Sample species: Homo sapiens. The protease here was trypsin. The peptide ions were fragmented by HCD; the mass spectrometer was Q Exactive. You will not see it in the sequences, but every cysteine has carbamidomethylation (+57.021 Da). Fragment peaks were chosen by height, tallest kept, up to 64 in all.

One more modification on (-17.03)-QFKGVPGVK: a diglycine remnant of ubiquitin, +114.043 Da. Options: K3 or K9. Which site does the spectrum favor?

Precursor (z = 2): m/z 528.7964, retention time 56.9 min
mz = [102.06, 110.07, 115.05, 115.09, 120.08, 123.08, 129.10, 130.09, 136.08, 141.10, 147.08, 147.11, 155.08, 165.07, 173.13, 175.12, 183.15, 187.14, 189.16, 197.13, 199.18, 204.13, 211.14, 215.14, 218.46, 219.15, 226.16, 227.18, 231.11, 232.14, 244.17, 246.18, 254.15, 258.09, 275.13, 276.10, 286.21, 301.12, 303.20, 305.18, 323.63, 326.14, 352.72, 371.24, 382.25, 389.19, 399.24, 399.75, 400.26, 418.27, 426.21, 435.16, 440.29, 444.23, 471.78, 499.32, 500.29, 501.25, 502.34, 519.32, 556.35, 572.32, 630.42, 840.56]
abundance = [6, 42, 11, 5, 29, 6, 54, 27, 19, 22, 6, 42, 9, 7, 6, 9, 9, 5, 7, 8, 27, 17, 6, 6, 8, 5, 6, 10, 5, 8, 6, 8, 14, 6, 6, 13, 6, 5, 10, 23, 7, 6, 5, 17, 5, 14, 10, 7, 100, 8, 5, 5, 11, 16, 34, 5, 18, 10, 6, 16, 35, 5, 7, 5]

Modification site K3, peptide (-17.03)-QFK(+114.04)GVPGVK. For y1 at 147.11, y4 at 400.26 and y6 at 556.35, K3 gives a match and placement on K9 gives none.

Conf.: 99%
Fragment matches: 147.11: y1, 246.18: y2, 303.20: y3, 400.26: y4, 499.32: y5, 556.35: y6, 399.75: y7++, 501.25: b3, 129.10: y1-H2O, 130.09: y1-NH3, 382.25: y4-H2O, 231.11: a2, 254.15: internal GVP, 399.24: internal K(+114.04)GV, 120.08: Imm-F